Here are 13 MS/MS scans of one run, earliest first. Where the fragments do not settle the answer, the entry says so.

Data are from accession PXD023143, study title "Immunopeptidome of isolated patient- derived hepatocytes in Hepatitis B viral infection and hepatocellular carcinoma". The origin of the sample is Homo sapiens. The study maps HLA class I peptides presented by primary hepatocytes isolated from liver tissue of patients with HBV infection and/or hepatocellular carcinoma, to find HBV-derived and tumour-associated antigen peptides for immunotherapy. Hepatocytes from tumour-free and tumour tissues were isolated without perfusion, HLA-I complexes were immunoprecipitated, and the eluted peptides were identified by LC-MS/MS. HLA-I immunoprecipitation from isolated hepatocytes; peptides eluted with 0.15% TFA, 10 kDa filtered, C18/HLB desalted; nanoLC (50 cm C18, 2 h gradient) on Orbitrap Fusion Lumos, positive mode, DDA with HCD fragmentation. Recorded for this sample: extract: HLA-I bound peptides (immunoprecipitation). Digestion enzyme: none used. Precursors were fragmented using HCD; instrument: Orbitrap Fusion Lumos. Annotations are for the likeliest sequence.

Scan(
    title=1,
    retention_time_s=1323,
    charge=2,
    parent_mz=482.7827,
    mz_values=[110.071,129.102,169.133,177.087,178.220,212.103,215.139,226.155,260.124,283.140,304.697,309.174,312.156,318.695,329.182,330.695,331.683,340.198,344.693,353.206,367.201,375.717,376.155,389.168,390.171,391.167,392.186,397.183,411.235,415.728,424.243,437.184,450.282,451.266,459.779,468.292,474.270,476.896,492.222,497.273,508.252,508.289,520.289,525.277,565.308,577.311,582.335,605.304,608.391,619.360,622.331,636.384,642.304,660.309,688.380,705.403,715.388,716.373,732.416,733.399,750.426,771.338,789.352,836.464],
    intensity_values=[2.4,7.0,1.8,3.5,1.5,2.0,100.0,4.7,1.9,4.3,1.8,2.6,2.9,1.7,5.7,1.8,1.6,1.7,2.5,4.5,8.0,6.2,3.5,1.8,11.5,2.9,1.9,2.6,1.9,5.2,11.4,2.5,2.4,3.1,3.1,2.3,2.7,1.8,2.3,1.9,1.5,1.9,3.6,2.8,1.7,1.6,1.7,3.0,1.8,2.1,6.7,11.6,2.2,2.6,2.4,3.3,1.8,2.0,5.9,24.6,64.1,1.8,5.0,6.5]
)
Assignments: 215.14 y2; 329.18 y3; 497.27 y5; 836.46 y8; 226.16 b2; 468.29 b4; 636.38 b6; 318.70 b6++; 750.43 b7; 375.72 b7++; 424.24 b8++; 312.16 y3-NH3; 450.28 b4-H2O; 451.27 b4-NH3; 619.36 b6-NH3; 732.42 b7-H2O; 733.40 b7-NH3; 367.20 b7-NH3++; 415.73 b8-NH3++; 608.39 a6; 474.27 parent-NH3++; 212.10 internal-NP; 283.14 internal-NPA; 340.20 internal-PKN; 397.18 internal-NPAN; 411.24 internal-KNPA; 508.29 internal-PKNPA; 622.33 internal-PKNPAN
Peptide: KPKNPANPV
How sure: 0.99
Molecular formula: C43H73N13O12 | Precursor error: +0.7 ppm | Share of listed intensity explained: 74% | Observed mass: 963.551 Da

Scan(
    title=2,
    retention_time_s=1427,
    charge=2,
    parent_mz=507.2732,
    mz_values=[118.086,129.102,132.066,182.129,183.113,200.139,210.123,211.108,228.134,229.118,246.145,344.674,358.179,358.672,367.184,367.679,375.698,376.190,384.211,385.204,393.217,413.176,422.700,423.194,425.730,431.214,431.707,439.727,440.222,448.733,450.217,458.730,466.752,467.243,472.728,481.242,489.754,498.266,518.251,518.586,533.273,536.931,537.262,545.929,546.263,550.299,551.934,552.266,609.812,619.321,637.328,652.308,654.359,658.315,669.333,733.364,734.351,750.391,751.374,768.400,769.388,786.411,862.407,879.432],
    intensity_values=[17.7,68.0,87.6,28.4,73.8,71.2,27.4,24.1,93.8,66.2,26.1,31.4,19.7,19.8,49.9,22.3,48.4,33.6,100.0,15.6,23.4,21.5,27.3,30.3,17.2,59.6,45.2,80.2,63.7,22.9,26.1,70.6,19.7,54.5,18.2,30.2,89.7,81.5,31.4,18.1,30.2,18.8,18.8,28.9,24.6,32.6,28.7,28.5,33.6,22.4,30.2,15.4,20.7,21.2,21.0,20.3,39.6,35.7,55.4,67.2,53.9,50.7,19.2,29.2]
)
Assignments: 118.09 y1; 246.15 y2; 658.32 y6; 786.41 y7; 228.13 b2; 654.36 b6; 768.40 b7; 448.73 b8++; 229.12 y2-NH3; 769.39 y7-NH3; 210.12 b2-H2O; 211.11 b2-NH3; 550.30 b5-NH3; 637.33 b6-NH3; 750.39 b7-H2O; 751.37 b7-NH3; 375.70 b7-H2O++; 376.19 b7-NH3++; 879.43 b8-NH3; 439.73 b8-H2O++; 440.22 b8-NH3++; 200.14 a2; 498.27 parent-H2O++; 413.18 internal-PNSN
Peptide: QVKPNSNQV
How sure: 0.98
Molecular formula: C42H72N14O15 | Precursor error: +1.7 ppm | Share of listed intensity explained: 43% | Observed mass: 1012.532 Da

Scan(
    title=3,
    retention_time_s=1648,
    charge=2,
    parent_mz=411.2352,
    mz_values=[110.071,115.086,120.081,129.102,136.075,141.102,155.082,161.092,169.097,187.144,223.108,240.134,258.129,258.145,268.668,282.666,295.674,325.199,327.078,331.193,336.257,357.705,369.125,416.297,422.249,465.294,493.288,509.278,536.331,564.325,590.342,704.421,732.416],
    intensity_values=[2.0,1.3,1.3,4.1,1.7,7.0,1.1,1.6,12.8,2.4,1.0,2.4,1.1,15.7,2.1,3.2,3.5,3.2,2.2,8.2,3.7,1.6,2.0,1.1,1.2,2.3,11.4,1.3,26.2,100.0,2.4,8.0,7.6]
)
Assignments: 161.09 y2; 258.15 y3; 169.10 b2; 325.20 b3; 422.25 b4; 493.29 b5; 564.33 b6; 282.67 b6++; 331.19 b7++; 732.42 b8; 240.13 y3-H2O; 357.71 b8-H2O++; 141.10 a2; 465.29 a5; 536.33 a6; 704.42 a8; 590.34 internal-PRPAAP
Peptide: APRPAAPAA
How sure: 0.99
Molecular formula: C36H60N12O10 | Precursor error: +0.4 ppm | Share of listed intensity explained: 87% | Observed mass: 820.456 Da

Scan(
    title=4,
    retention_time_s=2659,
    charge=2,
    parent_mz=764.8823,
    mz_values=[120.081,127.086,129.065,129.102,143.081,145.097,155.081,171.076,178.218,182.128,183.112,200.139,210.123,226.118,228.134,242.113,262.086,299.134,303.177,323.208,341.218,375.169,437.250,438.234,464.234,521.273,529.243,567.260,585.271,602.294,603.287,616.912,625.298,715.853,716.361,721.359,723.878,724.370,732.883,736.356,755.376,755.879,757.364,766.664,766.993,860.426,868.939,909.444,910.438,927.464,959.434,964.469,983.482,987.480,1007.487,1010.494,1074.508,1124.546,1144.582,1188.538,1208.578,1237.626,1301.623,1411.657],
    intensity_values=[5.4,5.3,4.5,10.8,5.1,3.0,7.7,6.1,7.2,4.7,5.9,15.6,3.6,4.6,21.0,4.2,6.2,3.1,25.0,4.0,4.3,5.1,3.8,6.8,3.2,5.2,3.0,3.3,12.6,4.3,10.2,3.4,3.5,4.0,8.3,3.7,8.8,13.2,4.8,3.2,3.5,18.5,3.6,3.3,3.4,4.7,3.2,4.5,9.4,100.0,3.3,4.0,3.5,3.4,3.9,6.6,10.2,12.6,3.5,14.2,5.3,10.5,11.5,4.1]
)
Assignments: 303.18 y2; 603.29 y5; 716.36 y6; 927.46 y8; 464.23 y8++; 1074.51 y9; 1188.54 y10; 1301.62 y11; 228.13 b2; 341.22 b3; 602.29 b5; 910.44 y8-NH3; 1010.49 y9-CH4SO; 529.24 y9-NH3++; 1124.55 y10-CH4SO; 1237.63 y11-CH4SO; 210.12 b2-H2O; 323.21 b3-H2O; 437.25 b4-H2O; 438.23 b4-NH3; 585.27 b5-NH3; 909.44 b8-NH3; 1208.58 b11-H2O; 200.14 a2; 732.88 parent-CH4SO++; 755.88 parent-H2O++; 262.09 internal-NM[+15.9949]; 375.17 internal-LNM[+15.9949]
Peptide: QVLNM[+15.9949]PNLNADQR
How sure: 0.99
Molecular formula: C62H105N21O22S | Precursor error: +2.4 ppm | Share of listed intensity explained: 67% | Observed mass: 1527.750 Da

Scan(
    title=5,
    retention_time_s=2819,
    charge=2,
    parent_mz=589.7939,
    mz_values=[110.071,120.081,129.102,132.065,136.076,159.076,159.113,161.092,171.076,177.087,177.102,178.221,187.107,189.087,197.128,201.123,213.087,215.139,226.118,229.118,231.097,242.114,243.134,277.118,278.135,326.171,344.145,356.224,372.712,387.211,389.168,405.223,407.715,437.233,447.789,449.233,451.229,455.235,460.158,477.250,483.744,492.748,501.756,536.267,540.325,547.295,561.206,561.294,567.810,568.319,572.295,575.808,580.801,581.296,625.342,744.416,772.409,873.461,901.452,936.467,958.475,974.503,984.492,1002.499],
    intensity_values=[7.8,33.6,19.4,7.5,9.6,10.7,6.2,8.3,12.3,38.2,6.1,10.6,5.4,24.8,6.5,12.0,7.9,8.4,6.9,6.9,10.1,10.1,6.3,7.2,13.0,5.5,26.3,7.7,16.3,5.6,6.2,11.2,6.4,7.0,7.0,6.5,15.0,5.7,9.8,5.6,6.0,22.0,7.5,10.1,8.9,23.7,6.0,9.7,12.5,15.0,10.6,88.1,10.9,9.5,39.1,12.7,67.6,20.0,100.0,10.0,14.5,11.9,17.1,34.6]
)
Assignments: 177.09 y2; 278.14 y3; 455.24 b4; 568.32 b5; 625.34 b6; 772.41 b7; 901.45 b8; 451.23 b8++; 1002.50 b9; 501.76 b9++; 159.08 y2-H2O; 389.17 y4-H2O; 984.49 b9-H2O; 492.75 b9-H2O++; 536.27 b10-H2O++; 540.33 a5; 744.42 a7; 873.46 a8; 974.50 a9; 161.09 internal-TS-CO; 171.08 internal-TS-H2O; 189.09 internal-TS; 213.09 internal-ET-H2O; 231.10 internal-ET; 277.12 internal-FE; 120.08 immonium F
Peptide: SPRNLGFETSA
How sure: 0.99
Molecular formula: C50H79N15O18 | Precursor error: +0.4 ppm | Share of listed intensity explained: 56% | Observed mass: 1177.573 Da

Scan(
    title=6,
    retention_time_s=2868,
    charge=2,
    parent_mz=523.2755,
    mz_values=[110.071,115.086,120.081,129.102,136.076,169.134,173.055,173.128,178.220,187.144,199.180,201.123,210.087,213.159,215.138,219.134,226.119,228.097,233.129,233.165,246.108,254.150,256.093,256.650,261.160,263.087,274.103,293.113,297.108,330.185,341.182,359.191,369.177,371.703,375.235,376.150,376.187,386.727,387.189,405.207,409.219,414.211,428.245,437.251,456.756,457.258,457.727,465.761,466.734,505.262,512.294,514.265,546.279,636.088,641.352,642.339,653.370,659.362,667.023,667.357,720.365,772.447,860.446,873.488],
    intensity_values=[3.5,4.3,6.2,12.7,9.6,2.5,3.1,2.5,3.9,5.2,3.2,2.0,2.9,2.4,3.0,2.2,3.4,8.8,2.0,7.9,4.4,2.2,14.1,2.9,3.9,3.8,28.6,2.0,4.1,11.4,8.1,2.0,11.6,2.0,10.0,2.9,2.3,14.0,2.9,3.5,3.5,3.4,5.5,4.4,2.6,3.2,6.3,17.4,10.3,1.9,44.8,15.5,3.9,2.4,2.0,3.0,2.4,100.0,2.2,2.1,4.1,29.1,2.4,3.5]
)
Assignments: 219.13 y2; 375.24 y3; 512.29 y4; 256.65 y4++; 659.36 y5; 330.19 y5++; 772.45 y6; 386.73 y6++; 873.49 y7; 437.25 y7++; 465.76 y8++; 173.06 b2; 274.10 b3; 387.19 b4; 414.21 b7++; 457.73 b8++; 201.12 y2-H2O; 641.35 y5-H2O; 642.34 y5-NH3; 428.25 y7-H2O++; 456.76 y8-H2O++; 256.09 b3-H2O; 369.18 b4-H2O; 405.21 b7-H2O++; 246.11 a3; 359.19 a4; 514.27 parent-H2O++; 187.14 internal-TI-CO; 215.14 internal-TI; 233.17 internal-IF-CO; 261.16 internal-IF; 110.07 immonium H; 120.08 immonium F
Peptide: DGTIFHRSI
How sure: 0.99
Molecular formula: C46H72N14O14 | Precursor error: +1.2 ppm | Share of listed intensity explained: 75% | Observed mass: 1044.536 Da

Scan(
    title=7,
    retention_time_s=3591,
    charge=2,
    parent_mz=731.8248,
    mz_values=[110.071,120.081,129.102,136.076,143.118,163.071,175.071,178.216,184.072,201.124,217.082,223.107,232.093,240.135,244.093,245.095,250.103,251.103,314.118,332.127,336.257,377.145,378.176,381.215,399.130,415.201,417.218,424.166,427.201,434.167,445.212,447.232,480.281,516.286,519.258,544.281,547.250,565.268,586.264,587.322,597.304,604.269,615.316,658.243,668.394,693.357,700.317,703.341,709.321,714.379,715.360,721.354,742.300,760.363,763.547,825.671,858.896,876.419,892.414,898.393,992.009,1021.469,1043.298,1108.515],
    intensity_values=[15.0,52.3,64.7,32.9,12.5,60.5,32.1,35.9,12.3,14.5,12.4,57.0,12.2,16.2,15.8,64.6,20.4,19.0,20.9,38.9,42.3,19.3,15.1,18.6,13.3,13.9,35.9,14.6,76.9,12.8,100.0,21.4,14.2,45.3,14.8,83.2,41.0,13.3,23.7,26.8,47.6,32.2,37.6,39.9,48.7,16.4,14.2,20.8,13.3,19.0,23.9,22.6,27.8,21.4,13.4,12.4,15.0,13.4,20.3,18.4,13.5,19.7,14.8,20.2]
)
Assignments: 163.07 y2; 250.10 y3; 424.17 y5; 742.30 y9; 898.39 y11; 251.10 b2; 565.27 b6; 721.35 b8; 892.41 b11; 232.09 y3-H2O; 377.15 b4-H2O; 434.17 b5-H2O; 547.25 b6-H2O; 604.27 b7-H2O; 703.34 b8-H2O; 760.36 b9-H2O; 1021.47 b12-H2O; 1108.52 b13-H2O; 223.11 a2; 693.36 a8; 120.08 immonium F; 136.08 immonium Y
Peptide: SYGSGLGVGGGFSSSSG
How sure: 0.90
Molecular formula: C61H91N17O25 | Precursor error: -1.5 ppm | Share of listed intensity explained: 32% | Observed mass: 1461.635 Da

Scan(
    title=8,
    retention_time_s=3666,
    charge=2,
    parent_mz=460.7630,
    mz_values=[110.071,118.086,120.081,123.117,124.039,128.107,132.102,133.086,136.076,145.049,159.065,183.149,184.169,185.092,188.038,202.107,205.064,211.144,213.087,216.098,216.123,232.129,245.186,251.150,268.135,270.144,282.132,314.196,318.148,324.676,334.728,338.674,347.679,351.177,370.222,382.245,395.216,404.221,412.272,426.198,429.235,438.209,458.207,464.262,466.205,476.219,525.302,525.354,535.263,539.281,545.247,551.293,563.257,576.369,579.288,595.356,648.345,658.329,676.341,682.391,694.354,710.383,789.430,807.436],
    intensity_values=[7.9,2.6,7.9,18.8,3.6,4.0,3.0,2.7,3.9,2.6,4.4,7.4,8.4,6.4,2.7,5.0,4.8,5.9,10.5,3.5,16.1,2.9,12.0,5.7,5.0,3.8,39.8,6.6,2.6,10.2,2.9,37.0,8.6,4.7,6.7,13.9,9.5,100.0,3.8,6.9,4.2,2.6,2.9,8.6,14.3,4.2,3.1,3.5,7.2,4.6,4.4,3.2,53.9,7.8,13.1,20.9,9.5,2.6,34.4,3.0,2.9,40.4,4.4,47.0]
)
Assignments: 132.10 y1; 245.19 y2; 382.25 y3; 595.36 y6; 710.38 y7; 807.44 y8; 404.22 y8++; 211.14 b2; 539.28 b6; 676.34 b7; 338.67 b7++; 789.43 b8; 395.22 b8++; 658.33 b7-H2O; 183.15 a2; 648.35 a7; 185.09 internal-PD-CO; 213.09 internal-PD; 251.15 internal-HI; 351.18 internal-GGVH; 426.20 internal-PDGGV; 563.26 internal-PDGGVH; 110.07 immonium H
Peptide: IPDGGVHII
How sure: 0.99
Molecular formula: C42H69N11O12 | Precursor error: -1.4 ppm | Share of listed intensity explained: 63% | Observed mass: 919.511 Da

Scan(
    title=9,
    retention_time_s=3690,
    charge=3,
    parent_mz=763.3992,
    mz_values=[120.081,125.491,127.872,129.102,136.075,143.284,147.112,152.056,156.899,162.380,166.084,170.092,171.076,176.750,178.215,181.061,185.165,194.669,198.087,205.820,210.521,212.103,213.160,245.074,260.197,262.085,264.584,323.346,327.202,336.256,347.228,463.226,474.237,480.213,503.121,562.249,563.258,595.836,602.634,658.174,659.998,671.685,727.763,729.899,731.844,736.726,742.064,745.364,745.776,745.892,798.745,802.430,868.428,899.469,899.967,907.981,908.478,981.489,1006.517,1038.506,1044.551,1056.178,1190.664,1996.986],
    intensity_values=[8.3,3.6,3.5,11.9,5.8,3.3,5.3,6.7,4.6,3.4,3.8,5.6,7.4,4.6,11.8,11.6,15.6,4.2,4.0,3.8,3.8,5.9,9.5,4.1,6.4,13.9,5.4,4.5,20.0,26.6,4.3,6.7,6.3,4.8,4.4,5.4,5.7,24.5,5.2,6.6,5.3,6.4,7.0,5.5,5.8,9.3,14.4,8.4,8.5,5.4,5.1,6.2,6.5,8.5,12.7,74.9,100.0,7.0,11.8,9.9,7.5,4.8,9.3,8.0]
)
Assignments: 147.11 y1; 260.20 y2; 347.23 y3; 1190.66 y10; 595.84 y10++; 745.89 y13++; 802.43 y14++; 907.98 y16++; 981.49 y17++; 213.16 b2; 327.20 b3; 474.24 b4; 129.10 y1-H2O; 899.47 y16-NH3++; 185.17 a2; 742.06 parent-CH4SO+++; 120.08 immonium F; 899.97 y16-NH3++ isotope; 908.48 y16++ isotope
Peptide: VLNM[+15.9949]PNLNADQRNGFIQSLK
How sure: 0.90
Molecular formula: C98H162N30O31S | Precursor error: +0.6 ppm | Share of listed intensity explained: 54% | Observed mass: 2287.176 Da

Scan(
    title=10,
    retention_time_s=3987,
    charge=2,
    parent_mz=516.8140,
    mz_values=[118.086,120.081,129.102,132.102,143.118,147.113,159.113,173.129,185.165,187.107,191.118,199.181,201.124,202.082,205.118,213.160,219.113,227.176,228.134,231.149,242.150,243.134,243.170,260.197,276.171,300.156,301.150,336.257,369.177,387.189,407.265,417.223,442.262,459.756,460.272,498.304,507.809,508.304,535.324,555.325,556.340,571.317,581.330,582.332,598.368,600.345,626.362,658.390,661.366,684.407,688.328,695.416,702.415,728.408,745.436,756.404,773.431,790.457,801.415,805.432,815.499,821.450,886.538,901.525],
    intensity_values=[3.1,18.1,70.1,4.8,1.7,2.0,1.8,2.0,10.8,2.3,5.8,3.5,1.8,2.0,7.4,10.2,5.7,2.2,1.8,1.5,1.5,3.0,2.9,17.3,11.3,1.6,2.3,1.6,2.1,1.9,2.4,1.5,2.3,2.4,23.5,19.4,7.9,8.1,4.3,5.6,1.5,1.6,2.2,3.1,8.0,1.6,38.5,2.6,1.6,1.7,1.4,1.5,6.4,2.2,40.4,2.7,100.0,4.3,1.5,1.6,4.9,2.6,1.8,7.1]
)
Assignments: 132.10 y1; 260.20 y2; 407.27 y3; 535.32 y4; 460.27 y7++; 213.16 b2; 498.30 b4; 626.36 b5; 773.43 b6; 901.53 b7; 243.17 y2-NH3; 756.40 b6-NH3; 442.26 b7-H2O++; 185.17 a2; 598.37 a5; 745.44 a6; 507.81 parent-H2O++; 508.30 parent-NH3++; 276.17 internal-FK; 120.08 immonium F
Peptide: IVREQFKI
How sure: 0.75
Alternative assignments: RLLDGAFKL (0.15)
More than one sequence is compatible with the scan.
Observed mass: 1031.613 Da
Probably co-isolated: FAISKNIQL (2+), giving 219.11 b2; 661.37 b6; 702.42 y6; 815.50 y7; 886.54 y8

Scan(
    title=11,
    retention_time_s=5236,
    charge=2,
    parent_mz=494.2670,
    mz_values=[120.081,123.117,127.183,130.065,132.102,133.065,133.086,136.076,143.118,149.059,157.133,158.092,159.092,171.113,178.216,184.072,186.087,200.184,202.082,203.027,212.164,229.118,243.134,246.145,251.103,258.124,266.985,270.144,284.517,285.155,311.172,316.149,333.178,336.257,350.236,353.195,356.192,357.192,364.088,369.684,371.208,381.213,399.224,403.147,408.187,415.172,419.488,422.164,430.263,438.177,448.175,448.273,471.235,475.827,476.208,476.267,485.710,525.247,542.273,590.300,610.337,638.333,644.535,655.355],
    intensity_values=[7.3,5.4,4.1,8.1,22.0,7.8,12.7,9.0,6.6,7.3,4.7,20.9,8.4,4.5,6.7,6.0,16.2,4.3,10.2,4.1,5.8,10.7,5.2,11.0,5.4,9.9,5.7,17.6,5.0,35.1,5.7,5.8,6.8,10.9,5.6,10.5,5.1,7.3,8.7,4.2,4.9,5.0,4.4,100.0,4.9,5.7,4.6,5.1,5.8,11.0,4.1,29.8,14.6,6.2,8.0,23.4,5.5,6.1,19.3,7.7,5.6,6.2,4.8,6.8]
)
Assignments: 132.10 y1; 246.15 y2; 333.18 y3; 186.09 b2; 285.16 b3; 471.24 b4; 542.27 b5; 655.36 b6; 229.12 y2-NH3; 316.15 y3-NH3; 525.25 b5-NH3; 638.33 b6-NH3; 158.09 a2; 357.19 internal-AVW; 371.21 internal-WAL; 159.09 immonium W
Peptide: NAVWALSNL
How sure: 0.99
Molecular formula: C45H70N12O13 | Precursor error: +0.9 ppm | Share of listed intensity explained: 31% | Observed mass: 986.519 Da

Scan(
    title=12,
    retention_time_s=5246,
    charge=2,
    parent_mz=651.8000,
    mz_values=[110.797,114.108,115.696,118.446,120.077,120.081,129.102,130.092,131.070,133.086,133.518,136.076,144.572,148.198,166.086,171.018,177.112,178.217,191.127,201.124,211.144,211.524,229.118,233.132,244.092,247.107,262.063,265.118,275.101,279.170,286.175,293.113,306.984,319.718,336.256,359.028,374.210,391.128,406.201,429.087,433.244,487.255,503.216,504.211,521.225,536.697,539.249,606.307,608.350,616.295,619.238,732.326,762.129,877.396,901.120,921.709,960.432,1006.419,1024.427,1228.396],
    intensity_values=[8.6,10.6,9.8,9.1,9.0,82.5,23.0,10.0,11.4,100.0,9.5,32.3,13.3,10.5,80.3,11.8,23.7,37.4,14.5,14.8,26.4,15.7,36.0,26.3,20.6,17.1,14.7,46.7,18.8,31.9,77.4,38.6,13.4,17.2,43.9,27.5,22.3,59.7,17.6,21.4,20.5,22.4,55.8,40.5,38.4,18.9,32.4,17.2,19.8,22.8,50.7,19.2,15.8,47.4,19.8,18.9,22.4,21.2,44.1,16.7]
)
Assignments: 166.09 y1; 279.17 y2; 293.11 b2; 406.20 b3; 521.23 b4; 877.40 b7; 1024.43 b8; 275.10 b2-H2O; 503.22 b4-H2O; 616.30 b5-H2O; 960.43 b8-CH4SO; 1006.42 b8-H2O; 265.12 a2; 391.13 internal-DQM[+15.9949]; 504.21 internal-IDQM[+15.9949]; 120.08 immonium F; 136.08 immonium Y
Peptide: EYLDIDQM[+15.9949]IF
How sure: 0.99
Molecular formula: C59H87N11O20S | Precursor error: +0.4 ppm | Share of listed intensity explained: 42% | Observed mass: 1301.585 Da

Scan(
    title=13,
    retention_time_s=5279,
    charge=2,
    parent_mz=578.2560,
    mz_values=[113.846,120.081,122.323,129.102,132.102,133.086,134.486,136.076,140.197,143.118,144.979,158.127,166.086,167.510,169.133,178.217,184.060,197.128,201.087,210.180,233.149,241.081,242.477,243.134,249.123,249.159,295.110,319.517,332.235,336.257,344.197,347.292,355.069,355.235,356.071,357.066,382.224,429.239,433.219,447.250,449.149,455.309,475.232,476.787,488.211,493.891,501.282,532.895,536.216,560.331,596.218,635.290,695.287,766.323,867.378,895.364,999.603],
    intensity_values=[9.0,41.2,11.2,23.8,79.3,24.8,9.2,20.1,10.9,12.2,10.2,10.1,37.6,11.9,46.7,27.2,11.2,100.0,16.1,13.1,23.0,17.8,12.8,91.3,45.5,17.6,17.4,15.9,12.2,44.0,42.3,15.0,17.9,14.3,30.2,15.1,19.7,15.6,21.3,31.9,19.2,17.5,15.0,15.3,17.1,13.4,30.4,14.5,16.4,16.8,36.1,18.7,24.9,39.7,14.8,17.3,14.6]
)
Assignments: 132.10 y1; 295.11 b2; 596.22 b4; 695.29 b5; 766.32 b6; 895.36 b7; 243.13 y2-H2O; 449.15 internal-M[+15.9949]WD; 120.08 immonium F
Peptide: FM[+15.9949]WDVAEEL
How sure: 0.99
Molecular formula: C53H74N10O17S | Precursor error: +1.8 ppm | Share of listed intensity explained: 26% | Observed mass: 1154.497 Da